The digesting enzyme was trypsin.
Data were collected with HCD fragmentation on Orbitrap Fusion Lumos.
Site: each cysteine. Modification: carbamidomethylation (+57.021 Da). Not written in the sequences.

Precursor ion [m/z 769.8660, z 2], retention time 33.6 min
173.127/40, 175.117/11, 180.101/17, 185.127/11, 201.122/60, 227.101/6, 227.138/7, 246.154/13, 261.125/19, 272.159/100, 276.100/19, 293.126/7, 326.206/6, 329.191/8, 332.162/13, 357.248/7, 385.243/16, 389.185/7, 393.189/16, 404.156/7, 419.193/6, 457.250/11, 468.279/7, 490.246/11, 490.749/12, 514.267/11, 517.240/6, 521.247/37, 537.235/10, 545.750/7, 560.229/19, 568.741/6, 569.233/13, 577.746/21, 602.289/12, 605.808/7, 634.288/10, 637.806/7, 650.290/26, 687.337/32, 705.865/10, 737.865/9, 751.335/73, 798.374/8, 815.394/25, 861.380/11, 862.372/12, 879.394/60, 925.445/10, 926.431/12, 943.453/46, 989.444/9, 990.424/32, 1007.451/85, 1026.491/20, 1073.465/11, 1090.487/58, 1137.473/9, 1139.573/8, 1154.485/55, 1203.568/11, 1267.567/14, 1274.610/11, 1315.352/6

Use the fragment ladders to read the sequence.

The precursor's neutral mass is 1537.717 Da, given m/z 769.8660 and charge 2+.

y ions, from the C-terminus, starting at water plus a proton (19.018):
y1 175.117: +156.099 = R
y2 246.154: +71.037 = A
y3 393.189: +147.035 = M(+15.99)
y4 521.247: +128.058 = Q
y5 650.290: +129.043 = E
y6 751.335: +101.045 = T
y7 879.394: +128.059 = Q
y8 1007.451: +128.057 = Q
y9 1154.485: +147.034 = M(+15.99)
y10 1267.567: +113.082 = L/I
MH+ exceeds the last y ion by 271.16, corresponding to a gap of unknown composition

From a start of one proton (1.007), the b ions read from the N-terminal end:
b2 201.122: +200.115 = a gap that may be L/I + S, or T + V (this step gives no order)
b3 272.159: +71.037 = A
b4 385.243: +113.084 = L/I

From these steps alone: (200.115 Da)ALM(+15.99)QQTEQM(+15.99)AR. L stands for leucine or isoleucine, which have the same mass.

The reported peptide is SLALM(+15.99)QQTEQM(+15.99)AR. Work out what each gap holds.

200.115 Da is SL, whose residues add up to 200.116.
Peptide mass: 1537.723 Da (calculated).

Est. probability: 99%
Assigned peaks: 173.127 (a2), 175.117 (y1), 185.127 (internal-LA), 201.122 (b2), 246.154 (y2), 261.125 (internal-LM(+15.99)), 272.159 (b3), 276.100 (internal-M(+15.99)Q), 329.191 (y3-64), 332.162 (internal-ALM(+15.99)), 357.248 (a4), 385.243 (b4), 389.185 (internal-LM(+15.99)Q), 393.189 (y3), 404.156 (internal-M(+15.99)QQ), 457.250 (y4-64), 468.279 (b5-64), 514.267 (b5-18), 517.240 (internal-LM(+15.99)QQ), 521.247 (y4), 545.750 (y9-64^2), 568.741 (y9-18^2), 569.233 (y9-17^2), 577.746 (y9^2), 602.289 (y10-64^2), 634.288 (y10^2), 650.290 (y5), 687.337 (y6-64), 737.865 (parent-64^2), 751.335 (y6), 815.394 (y7-64), 861.380 (y7-18), 862.372 (y7-17), 879.394 (y7), 943.453 (y8-64), 989.444 (y8-18), 990.424 (y8-17), 1007.451 (y8), 1090.487 (y9-64), 1154.485 (y9), 1203.568 (y10-64), 1267.567 (y10), 1274.610 (y11-64)